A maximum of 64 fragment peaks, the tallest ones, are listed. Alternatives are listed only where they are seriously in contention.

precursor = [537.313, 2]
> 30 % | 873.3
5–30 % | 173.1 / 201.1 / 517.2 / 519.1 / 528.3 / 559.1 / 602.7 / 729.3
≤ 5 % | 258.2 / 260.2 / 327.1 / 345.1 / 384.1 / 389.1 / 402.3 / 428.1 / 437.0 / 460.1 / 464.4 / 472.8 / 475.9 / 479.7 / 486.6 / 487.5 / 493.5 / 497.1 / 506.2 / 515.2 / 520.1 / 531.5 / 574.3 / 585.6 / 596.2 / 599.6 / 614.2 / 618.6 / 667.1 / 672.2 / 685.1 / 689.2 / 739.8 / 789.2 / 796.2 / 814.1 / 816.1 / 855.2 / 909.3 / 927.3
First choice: TVGSGIVAEIK
ID confidence: 0.99
Modified residues: none
Elemental formula: C47H84N12O16
Calculated mass: 1072.6128 Da
Share of listed intensity explained: 74%
Cleavages seen: 8 of 10
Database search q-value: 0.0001
Observed mass: 1072.611 Da
What each peak is:
260.2 y2
389.1 y3
460.1 y4
559.1 y5
672.2 y6
729.3 y7
873.3 y9
201.1 b2
345.1 b4
402.3 b5
515.2 b6
814.1 b9
927.3 b10
497.1 b6-H2O
173.1 a2
528.3 precursor-H2O^2+

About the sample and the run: The enzyme used for digestion was trypsin. The fragmentation method was CID, and the measurements were made on Orbitrap Fusion Lumos. MS2 resolution: low (0.5 m/z tolerance).